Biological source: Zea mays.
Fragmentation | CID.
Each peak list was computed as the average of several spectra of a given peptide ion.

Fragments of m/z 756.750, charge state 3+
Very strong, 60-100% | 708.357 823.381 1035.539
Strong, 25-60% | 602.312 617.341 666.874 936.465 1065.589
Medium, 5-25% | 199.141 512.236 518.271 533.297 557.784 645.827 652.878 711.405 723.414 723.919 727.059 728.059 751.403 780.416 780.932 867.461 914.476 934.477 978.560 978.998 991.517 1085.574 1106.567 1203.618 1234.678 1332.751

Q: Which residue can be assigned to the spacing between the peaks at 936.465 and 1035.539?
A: The match is valine (V): gap 99.074, residue mass 99.068.

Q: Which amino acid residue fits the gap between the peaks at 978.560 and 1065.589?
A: The distance between the peaks is 87.029, which fits the residue mass of serine (S), 87.032.

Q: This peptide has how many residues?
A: Peptide length = 22 residues.

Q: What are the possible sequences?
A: VVLENRPGLSPAVLDPVGHDLA (confident, 99%)

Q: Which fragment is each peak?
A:
708.36 → y(7)
1035.54 → y(10)
823.38 → y(8)
936.47 → y(9)
617.34 → b(12)(2+)
602.31 → y(12)(2+)
1065.59 → b(10)
666.87 → b(13)(2+)
979.00 → y(19)(2+)
780.93 → b(15)(2+)
711.41 → b(6)
914.48 → y(18)(2+)
978.56 → b(9)
533.30 → b(10)(2+)
512.24 → y(5)
645.83 → y(13)(2+)
723.92 → b(14)(2+) M+1
1203.62 → y(12)
1106.57 → y(11)
518.27 → y(10)(2+)
199.14 → b(2)
723.41 → b(14)(2+)
1332.75 → b(13)